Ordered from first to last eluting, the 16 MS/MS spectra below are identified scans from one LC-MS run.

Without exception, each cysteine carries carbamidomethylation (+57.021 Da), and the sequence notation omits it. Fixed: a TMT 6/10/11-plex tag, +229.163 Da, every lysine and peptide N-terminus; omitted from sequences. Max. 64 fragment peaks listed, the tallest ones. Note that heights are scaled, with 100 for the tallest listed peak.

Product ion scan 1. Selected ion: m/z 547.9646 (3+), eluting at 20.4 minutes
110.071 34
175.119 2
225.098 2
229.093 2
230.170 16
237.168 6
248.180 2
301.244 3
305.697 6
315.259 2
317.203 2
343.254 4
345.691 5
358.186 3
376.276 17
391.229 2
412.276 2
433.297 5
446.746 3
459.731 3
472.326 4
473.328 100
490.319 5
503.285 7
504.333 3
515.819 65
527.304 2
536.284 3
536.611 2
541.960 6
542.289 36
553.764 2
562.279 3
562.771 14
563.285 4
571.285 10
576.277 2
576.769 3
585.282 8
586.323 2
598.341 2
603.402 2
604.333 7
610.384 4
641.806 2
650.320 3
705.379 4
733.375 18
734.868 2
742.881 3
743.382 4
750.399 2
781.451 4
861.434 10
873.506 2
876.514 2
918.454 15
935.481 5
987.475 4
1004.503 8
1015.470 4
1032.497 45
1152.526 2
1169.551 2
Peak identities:
376.28	y(1)
473.33	y(2)
237.17	y(2)²⁺
610.38	y(3)
305.70	y(3)²⁺
781.45	y(5)
391.23	y(5)²⁺
650.32	y(9)²⁺
343.25	b(1)
503.29	b(2)
604.33	b(3)
733.38	b(4)
861.43	b(5)
918.45	b(6)
1032.50	b(7)
1169.55	b(8)
585.28	b(8)²⁺
446.75	y(6)-NH3²⁺
641.81	y(9)-NH3²⁺
586.32	b(3)-H2O
1015.47	b(7)-NH3
1152.53	b(8)-NH3
576.28	b(8)-H2O²⁺
576.77	b(8)-NH3²⁺
315.26	a(1)
705.38	a(4)
1004.50	a(7)
541.96	precursor-H2O³⁺
542.29	precursor-NH3³⁺
110.07	imm H
230.17	intact tag
Best candidate: LCTEQGNHPK - 99%
Formula: C64[13C]8H118N18[15N]2O21S; Precursor mass error: +0.6 ppm; Share of listed intensity explained: 69%; Bond coverage: 9 of 9; From protein: Myosin heavy chain 11 (MYH11, A0ABI7XLU1); Organism: Felis catus

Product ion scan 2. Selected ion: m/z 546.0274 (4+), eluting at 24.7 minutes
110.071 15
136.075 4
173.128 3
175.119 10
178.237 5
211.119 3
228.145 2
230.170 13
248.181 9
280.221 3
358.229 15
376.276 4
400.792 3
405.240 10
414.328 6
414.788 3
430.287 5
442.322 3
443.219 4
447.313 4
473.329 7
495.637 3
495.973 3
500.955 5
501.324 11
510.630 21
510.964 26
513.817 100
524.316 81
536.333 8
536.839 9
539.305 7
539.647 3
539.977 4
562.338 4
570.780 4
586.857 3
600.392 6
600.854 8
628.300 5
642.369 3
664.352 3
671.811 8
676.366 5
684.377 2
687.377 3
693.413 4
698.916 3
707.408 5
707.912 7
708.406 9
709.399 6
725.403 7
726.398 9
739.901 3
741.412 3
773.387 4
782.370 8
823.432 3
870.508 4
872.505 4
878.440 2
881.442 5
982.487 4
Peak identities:
175.12	y(1)
539.31	y(4)
676.37	y(5)
823.43	y(6)
570.78	y(9)²⁺
628.30	y(10)²⁺
671.81	y(11)²⁺
358.23	b(1)
726.40	b(5)
110.07	imm H
230.17	intact tag
Best candidate: QPPSSLSDTDTFHHQVR - 90%
Formula: C91[13C]4H146N27[15N]O31; Precursor mass error: -0.4 ppm; Share of listed intensity explained: 17%; Bond coverage: 9 of 16; From protein: LEM domain-containing protein (EMD, A0ABI7VTM4); Organism: Felis catus

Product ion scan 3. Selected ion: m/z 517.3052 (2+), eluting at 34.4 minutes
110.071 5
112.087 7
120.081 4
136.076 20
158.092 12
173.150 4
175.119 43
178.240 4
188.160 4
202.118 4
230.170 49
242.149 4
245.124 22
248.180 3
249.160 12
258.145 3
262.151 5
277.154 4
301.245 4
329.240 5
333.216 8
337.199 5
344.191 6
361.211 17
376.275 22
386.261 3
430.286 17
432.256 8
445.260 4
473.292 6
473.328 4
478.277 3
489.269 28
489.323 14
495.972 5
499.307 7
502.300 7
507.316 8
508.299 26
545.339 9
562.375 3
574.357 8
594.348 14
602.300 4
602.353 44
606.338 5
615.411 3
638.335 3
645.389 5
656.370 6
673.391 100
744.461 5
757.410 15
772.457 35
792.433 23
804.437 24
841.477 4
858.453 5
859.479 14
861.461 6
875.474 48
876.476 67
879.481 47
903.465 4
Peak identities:
175.12	y(1)
262.15	y(2)
432.26	y(4)
545.34	y(5)
337.20	y(6)²⁺
361.21	b(1)
489.27	b(2)
602.35	b(3)
673.39	b(4)
772.46	b(5)
158.09	y(1)-NH3
245.12	y(2)-NH3
344.19	y(3)-NH3
841.48	b(6)-H2O
333.22	a(1)
574.36	a(3)
744.46	a(5)
508.30	precursor-H2O²⁺
242.15	internal QL
258.15	internal AVS
112.09	imm R-NH3
230.17	intact tag
Best candidate: MQLAVSR - 99%
Formula: C41[13C]4H81N12[15N]O12S; Precursor mass error: +0.5 ppm; Share of listed intensity explained: 49%; Bond coverage: 6 of 6; From protein: Plasmalemma vesicle associated protein (PLVAP, A0ABI8A7S7); Organism: Felis catus

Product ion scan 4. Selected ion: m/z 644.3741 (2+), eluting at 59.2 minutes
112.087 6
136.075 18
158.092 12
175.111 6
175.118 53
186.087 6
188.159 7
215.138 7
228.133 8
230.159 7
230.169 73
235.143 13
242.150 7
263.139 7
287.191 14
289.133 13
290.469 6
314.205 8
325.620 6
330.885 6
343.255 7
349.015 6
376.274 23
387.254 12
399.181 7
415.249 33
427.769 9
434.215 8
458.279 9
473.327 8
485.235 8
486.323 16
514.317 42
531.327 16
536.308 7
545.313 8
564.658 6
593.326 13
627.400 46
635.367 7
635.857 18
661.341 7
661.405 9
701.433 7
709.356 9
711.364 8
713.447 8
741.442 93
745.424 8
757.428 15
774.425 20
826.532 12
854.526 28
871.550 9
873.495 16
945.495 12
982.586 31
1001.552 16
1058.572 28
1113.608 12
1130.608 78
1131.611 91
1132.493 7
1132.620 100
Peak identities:
175.12	y(1)
434.22	y(3)
661.34	y(5)
774.43	y(6)
873.50	y(7)
1001.55	y(8)
287.19	b(1)
415.25	b(2)
514.32	b(3)
627.40	b(4)
741.44	b(5)
854.53	b(6)
982.59	b(7)
158.09	y(1)-NH3
289.13	y(2)-NH3
387.25	a(2)
486.32	a(3)
713.45	a(5)
826.53	a(6)
635.37	precursor-H2O²⁺
635.86	precursor-NH3²⁺
228.13	internal QV
242.15	internal IQ
112.09	imm R-NH3
230.17	intact tag
Best candidate: GQVLNIQMR - 99%
Formula: C52[13C]4H99N16[15N]O15S; Precursor mass error: +0.4 ppm; Share of listed intensity explained: 49%; Bond coverage: 8 of 8; From protein: Small RNA binding exonuclease protection factor La (SSB, A0ABI7ZJN1); Organism: Felis catus

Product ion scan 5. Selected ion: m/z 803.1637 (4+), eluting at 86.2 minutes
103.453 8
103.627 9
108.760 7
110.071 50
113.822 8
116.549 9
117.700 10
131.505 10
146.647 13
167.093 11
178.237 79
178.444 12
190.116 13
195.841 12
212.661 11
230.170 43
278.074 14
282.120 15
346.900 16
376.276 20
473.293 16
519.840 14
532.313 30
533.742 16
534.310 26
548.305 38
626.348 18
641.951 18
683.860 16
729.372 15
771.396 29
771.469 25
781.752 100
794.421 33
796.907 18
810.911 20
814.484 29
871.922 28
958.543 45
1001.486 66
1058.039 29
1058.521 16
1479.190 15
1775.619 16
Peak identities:
626.35	y(9)²⁺
683.86	y(10)²⁺
871.92	y(14)²⁺
1001.49	y(17)²⁺
1058.04	y(18)²⁺
473.29	b(3)
814.48	b(6)
958.54	b(8)
548.31	b(9)²⁺
282.12	internal SGH
110.07	imm H
230.17	intact tag
Best candidate: GSVILDSGHLSTASSSDDLKGEEGSFR - 90%
Formula: C130[13C]8H223N35[15N]2O50; Precursor mass error: +0.1 ppm; Share of listed intensity explained: 37%; Bond coverage: 8 of 26; From protein: Myosin XVIIIA (MYO18A, A0ABI8AKE7); Organism: Felis catus

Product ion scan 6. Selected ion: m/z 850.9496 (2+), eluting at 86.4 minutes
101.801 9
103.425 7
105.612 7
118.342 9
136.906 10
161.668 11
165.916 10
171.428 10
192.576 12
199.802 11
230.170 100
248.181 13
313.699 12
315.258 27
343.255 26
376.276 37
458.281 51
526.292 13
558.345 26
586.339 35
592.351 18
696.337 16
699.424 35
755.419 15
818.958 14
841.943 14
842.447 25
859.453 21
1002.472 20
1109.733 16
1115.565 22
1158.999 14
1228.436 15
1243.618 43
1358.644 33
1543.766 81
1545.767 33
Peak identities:
376.28	y(1)
592.35	y(3)
755.42	y(4)
842.45	y(5)
1002.47	y(6)
1115.57	y(7)
1243.62	y(9)
1358.64	y(10)
343.26	b(1)
458.28	b(2)
586.34	b(4)
699.42	b(5)
859.45	b(6)
315.26	a(1)
558.35	a(4)
841.94	precursor-H2O²⁺
230.17	intact tag
Best candidate: LDGALCSYSEK - 99%
Formula: C68[13C]8H123N15[15N]2O24S; Precursor mass error: -0.6 ppm; Share of listed intensity explained: 63%; Bond coverage: 8 of 10; From protein: Uridine phosphorylase 1 (UPP1, A0ABI7XSI2); Organism: Felis catus

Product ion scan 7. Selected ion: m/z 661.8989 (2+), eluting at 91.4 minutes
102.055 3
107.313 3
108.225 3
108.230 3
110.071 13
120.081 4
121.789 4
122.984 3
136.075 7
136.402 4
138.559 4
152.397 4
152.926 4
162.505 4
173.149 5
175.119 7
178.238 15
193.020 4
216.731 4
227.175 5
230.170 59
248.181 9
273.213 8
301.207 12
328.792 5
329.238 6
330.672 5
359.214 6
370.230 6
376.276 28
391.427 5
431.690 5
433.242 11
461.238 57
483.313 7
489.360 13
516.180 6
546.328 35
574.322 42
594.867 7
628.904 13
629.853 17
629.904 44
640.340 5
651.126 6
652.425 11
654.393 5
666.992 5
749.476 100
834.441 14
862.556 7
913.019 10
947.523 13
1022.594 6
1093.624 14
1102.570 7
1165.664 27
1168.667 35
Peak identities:
376.28	y(1)
489.36	y(2)
652.43	y(3)
749.48	y(4)
862.56	y(5)
1022.59	y(6)
301.21	b(1)
461.24	b(2)
574.32	b(3)
834.44	b(5)
947.52	b(6)
273.21	a(1)
433.24	a(2)
546.33	a(3)
136.08	imm Y
230.17	intact tag
Best candidate: ACIPYLK - 99%
Formula: C56[13C]8H105N11[15N]2O14S; Precursor mass error: -0.1 ppm; Share of listed intensity explained: 55%; Bond coverage: 6 of 6; From protein: Hydroxysteroid dehydrogenase-like protein 2 (HSDL2, A0ABI7WWQ2); Organism: Felis catus

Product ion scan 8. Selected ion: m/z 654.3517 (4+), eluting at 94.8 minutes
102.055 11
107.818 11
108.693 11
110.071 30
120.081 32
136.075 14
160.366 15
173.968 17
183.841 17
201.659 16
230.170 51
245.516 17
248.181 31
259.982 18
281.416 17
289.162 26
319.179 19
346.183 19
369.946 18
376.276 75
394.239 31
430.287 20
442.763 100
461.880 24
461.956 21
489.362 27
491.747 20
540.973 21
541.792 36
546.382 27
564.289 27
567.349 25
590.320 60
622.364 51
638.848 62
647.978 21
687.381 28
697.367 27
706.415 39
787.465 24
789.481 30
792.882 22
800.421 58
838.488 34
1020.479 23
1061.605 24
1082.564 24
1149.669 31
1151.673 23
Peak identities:
376.28	y(1)
787.47	y(4)
394.24	y(4)²⁺
442.76	y(5)²⁺
1082.56	b(8)
541.79	b(8)²⁺
590.32	b(9)²⁺
638.85	b(10)²⁺
687.38	b(11)²⁺
800.42	b(13)²⁺
564.29	y(7)-NH3²⁺
102.06	imm E
230.17	intact tag
Best candidate: GGRPNEIEPPPPEMPPWQK - 90%
Formula: C113[13C]8H186N28[15N]2O32S; Precursor mass error: -0.1 ppm; Share of listed intensity explained: 41%; Bond coverage: 8 of 18

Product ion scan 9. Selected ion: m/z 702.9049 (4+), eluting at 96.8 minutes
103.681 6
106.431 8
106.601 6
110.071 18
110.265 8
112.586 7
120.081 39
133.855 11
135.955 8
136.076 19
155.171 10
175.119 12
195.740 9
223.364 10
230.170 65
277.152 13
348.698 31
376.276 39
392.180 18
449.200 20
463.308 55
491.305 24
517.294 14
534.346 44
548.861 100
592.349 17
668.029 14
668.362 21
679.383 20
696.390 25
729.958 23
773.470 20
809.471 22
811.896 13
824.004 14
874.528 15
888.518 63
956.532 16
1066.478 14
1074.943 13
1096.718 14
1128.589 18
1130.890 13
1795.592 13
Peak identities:
376.28	y(1)
463.31	y(2)
534.35	y(3)
517.29	y(8)²⁺
1096.72	b(6)
548.86	b(6)²⁺
729.96	b(10)²⁺
773.47	b(11)²⁺
824.00	b(12)²⁺
888.52	b(13)²⁺
230.17	intact tag
Best candidate: GPELLKPPPASTEPSSDLASK - 90%
Formula: C117[13C]12H213N26[15N]3O39; Precursor mass error: +0.6 ppm; Share of listed intensity explained: 47%; Bond coverage: 8 of 20

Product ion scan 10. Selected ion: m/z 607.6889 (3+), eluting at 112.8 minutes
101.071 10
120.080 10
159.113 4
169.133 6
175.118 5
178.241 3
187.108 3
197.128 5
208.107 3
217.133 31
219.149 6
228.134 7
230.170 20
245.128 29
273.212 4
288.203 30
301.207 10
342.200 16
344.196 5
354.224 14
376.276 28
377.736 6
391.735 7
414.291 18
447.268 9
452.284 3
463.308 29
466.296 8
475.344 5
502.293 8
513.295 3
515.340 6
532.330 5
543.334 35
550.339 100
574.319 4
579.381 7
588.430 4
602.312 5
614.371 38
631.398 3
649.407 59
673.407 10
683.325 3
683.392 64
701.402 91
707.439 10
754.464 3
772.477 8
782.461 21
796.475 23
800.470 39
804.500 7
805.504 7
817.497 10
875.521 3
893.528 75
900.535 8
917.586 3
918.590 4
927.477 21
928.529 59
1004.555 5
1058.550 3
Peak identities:
376.28	y(1)
463.31	y(2)
550.34	y(3)
649.41	y(4)
796.48	y(5)
893.53	y(6)
447.27	y(6)²⁺
301.21	b(1)
414.29	b(2)
543.33	b(3)
614.37	b(4)
701.40	b(5)
800.47	b(6)
928.53	b(7)
532.33	y(3)-H2O
631.40	y(4)-H2O
875.52	y(6)-H2O
1004.56	y(7)-NH3
502.29	y(7)-H2O²⁺
683.39	b(5)-H2O
782.46	b(6)-H2O
273.21	a(1)
515.34	a(3)
673.41	a(5)
772.48	a(6)
900.54	a(7)
159.11	internal SV-CO
187.11	internal SV
217.13	internal PF-CO
228.13	internal VQ
245.13	internal PF
344.20	internal PFV
101.07	imm Q
120.08	imm F
230.17	intact tag
Best candidate: ALEASVQPFVSSK - 99%
Formula: C77[13C]8H139N17[15N]2O24; Precursor mass error: -0.0 ppm; Share of listed intensity explained: 80%; Bond coverage: 12 of 12; From protein: Enoyl-[acyl-carrier-protein] reductase, mitochondrial (MECR, A0ABI8A2H0); Organism: Felis catus

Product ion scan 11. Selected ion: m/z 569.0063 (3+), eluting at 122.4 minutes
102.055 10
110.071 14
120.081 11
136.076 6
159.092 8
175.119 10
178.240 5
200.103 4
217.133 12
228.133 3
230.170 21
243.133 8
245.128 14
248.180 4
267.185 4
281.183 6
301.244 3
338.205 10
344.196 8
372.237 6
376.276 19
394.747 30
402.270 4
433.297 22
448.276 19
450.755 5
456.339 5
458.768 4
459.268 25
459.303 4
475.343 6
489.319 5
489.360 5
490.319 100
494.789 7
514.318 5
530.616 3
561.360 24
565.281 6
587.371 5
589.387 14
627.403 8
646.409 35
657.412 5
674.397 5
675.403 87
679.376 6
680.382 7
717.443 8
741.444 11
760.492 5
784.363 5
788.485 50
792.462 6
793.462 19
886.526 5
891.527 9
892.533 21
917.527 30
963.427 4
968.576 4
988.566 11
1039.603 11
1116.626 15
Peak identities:
376.28	y(1)
433.30	y(2)
490.32	y(3)
589.39	y(4)
646.41	y(5)
717.44	y(6)
394.75	y(7)²⁺
459.27	y(8)²⁺
448.28	b(2)
561.36	b(3)
675.40	b(4)
788.49	b(5)
917.53	b(6)
988.57	b(7)
1116.63	b(9)
450.76	y(8)-NH3²⁺
760.49	a(5)
200.10	internal AAG
228.13	internal IN
243.13	internal LE
102.06	imm E
120.08	imm F
230.17	intact tag
Best candidate: AFINLEAAGVGGK - 99%
Formula: C72[13C]8H131N17[15N]2O21; Precursor mass error: -0.3 ppm; Share of listed intensity explained: 65%; Bond coverage: 11 of 12; From protein: Endoplasmic reticulum metallopeptidase 1 (ERMP1, A0ABI7WP20); Organism: Felis catus

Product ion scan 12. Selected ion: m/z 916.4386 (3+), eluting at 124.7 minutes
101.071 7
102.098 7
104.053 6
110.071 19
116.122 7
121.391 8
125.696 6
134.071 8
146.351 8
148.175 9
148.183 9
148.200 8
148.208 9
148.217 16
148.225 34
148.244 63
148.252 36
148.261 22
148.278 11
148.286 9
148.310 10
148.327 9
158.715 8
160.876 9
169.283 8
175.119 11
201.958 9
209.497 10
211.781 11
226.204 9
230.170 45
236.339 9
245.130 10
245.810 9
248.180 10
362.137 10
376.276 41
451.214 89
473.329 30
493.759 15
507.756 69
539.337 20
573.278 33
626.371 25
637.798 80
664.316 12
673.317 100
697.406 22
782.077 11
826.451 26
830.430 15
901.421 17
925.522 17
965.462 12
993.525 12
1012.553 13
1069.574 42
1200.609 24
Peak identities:
376.28	y(1)
539.34	y(2)
626.37	y(3)
697.41	y(4)
826.45	y(5)
925.52	y(6)
1012.55	y(7)
1069.57	y(8)
1200.61	y(9)
901.42	b(7)
451.21	b(7)²⁺
507.76	b(8)²⁺
573.28	b(9)²⁺
637.80	b(10)²⁺
673.32	b(11)²⁺
664.32	b(11)-H2O²⁺
245.13	internal LM
104.05	imm M
110.07	imm H
230.17	intact tag
Best candidate: GSSHSTDLMEAMAMGSVEASYK - 99%
Formula: C109[13C]8H189N27[15N]2O40S3; Precursor mass error: -2.8 ppm; Share of listed intensity explained: 58%; Bond coverage: 14 of 21; From protein: Pyruvate kinase PKM (PKM, P11979); Organism: Felis catus

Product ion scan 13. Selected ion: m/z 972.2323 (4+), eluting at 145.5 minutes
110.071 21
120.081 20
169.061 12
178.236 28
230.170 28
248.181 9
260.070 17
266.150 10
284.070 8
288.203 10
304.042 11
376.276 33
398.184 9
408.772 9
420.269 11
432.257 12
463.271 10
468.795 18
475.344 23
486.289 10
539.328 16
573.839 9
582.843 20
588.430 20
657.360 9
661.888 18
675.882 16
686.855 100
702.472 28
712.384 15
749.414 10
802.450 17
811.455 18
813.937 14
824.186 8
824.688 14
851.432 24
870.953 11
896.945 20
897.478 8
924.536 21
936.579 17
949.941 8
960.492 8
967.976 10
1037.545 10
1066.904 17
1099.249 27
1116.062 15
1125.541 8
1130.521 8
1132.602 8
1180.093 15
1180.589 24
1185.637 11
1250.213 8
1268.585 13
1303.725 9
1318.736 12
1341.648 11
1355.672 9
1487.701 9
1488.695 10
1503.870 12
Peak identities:
288.20	y(2)
686.86	y(11)²⁺
851.43	y(14)²⁺
1130.52	y(19)²⁺
1268.59	y(21)²⁺
408.77	b(4)²⁺
539.33	b(6)²⁺
582.84	b(7)²⁺
675.88	b(8)²⁺
749.41	b(9)²⁺
813.94	b(10)²⁺
870.95	b(11)²⁺
1355.67	b(20)²⁺
573.84	b(7)-H2O²⁺
897.48	b(12)-H2O²⁺
967.98	precursor-NH3⁴⁺
120.08	imm F
230.17	intact tag
Best candidate: KASAFNSWFENAEEDLTDPVRCNSLEEIR - 90%
Formula: C163[13C]8H263N43[15N]2O56S; Precursor mass error: -1.1 ppm; Share of listed intensity explained: 33%; Bond coverage: 11 of 28; From protein: Spectrin alpha, non-erythrocytic 1 (SPTAN1, A0ABI8AFI9); Organism: Felis catus

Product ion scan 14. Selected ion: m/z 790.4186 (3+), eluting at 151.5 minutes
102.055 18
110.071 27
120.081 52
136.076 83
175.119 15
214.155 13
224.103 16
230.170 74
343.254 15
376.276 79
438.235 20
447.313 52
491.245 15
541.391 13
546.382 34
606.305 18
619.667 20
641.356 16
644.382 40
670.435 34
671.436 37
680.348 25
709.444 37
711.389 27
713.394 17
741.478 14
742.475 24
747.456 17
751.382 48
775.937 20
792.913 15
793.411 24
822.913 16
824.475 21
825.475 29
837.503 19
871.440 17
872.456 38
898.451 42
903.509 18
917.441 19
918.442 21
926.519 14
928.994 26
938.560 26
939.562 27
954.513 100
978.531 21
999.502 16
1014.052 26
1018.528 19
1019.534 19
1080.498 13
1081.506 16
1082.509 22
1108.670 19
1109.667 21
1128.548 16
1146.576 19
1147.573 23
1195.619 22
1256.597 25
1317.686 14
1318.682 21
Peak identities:
376.28	y(1)
447.31	y(2)
546.38	y(3)
709.44	y(4)
837.50	y(5)
680.35	b(4)
751.38	b(5)
898.45	b(6)
999.50	b(7)
1128.55	b(8)
1256.60	b(9)
102.06	imm E
120.08	imm F
136.08	imm Y
230.17	intact tag
Best candidate: FSSEAFTEQLYQYVAK - 99%
Formula: C105[13C]8H167N21[15N]2O32; Precursor mass error: -0.7 ppm; Share of listed intensity explained: 36%; Bond coverage: 11 of 15; From protein: Alpha-1,3/1,6-mannosyltransferase ALG2 (ALG2, A0ABI7X5D8); Organism: Felis catus
Looks chimeric with: VVIEACDELGIILAHTNLR, charge 3, m/z 789.11; its peaks: y(1) 175.12, b(3) 541.39, b(4) 670.44, y(6) 711.39, y(7) 824.48

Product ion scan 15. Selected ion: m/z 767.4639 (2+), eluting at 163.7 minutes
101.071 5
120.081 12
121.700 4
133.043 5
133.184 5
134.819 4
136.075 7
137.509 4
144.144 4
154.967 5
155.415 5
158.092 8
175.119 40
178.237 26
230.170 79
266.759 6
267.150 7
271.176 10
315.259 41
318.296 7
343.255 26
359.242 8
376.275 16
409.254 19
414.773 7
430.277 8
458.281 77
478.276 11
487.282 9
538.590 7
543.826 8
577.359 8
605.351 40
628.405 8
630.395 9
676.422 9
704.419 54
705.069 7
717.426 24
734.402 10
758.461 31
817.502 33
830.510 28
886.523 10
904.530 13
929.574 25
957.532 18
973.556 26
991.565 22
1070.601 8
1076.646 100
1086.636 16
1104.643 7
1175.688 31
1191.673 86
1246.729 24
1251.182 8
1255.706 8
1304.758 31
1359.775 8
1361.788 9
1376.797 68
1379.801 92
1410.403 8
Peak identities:
175.12	y(1)
359.24	y(3)
430.28	y(4)
630.40	y(6)
717.43	y(7)
830.51	y(8)
929.57	y(9)
1076.65	y(10)
1191.67	y(11)
343.26	b(1)
458.28	b(2)
605.35	b(3)
704.42	b(4)
817.50	b(5)
904.53	b(6)
991.57	b(7)
1104.64	b(8)
1175.69	b(9)
1246.73	b(10)
158.09	y(1)-NH3
271.18	y(2)-NH3
886.52	b(6)-H2O
973.56	b(7)-H2O
1086.64	b(8)-H2O
315.26	a(1)
577.36	a(3)
676.42	a(4)
758.46	precursor-H2O²⁺
120.08	imm F
230.17	intact tag
Best candidate: LDFVLSSLAALR - 99%
Formula: C68[13C]4H121N16[15N]O19; Precursor mass error: +0.2 ppm; Share of listed intensity explained: 66%; Bond coverage: 11 of 11; From protein: Regulator of microtubule dynamics protein 3 (RMDN3, A0ABI7XJ25); Organism: Felis catus

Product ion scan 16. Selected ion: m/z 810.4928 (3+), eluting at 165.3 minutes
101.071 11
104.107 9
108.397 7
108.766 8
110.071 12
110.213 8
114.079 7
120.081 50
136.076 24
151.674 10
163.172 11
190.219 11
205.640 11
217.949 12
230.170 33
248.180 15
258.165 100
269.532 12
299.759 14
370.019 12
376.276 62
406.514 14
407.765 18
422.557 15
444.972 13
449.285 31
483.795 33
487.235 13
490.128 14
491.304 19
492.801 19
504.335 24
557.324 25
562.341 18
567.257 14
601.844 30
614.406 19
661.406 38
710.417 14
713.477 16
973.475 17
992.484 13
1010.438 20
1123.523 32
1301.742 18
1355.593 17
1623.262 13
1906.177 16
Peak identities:
376.28	y(1)
491.30	y(2)
562.34	y(3)
661.41	y(4)
614.41	b(4)
713.48	b(5)
1301.74	b(11)
101.07	imm Q
230.17	intact tag
Best candidate: TGIIVTTSEAVLLQLVADK - 90%
Formula: C104[13C]8H195N23[15N]2O33; Precursor mass error: +0.3 ppm; Share of listed intensity explained: 24%; Bond coverage: 7 of 18; From protein: Isochorismatase domain-containing protein 1 (ISOC1, A0ABI7Y884); Organism: Felis catus

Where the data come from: Organism: Felis catus. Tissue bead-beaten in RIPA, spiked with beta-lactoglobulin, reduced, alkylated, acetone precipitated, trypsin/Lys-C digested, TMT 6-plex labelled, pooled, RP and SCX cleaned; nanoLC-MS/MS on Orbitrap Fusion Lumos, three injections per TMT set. Sample conditions: material: kidney medulla. The peptides result from digestion with trypsin. Spectra from Orbitrap Fusion Lumos.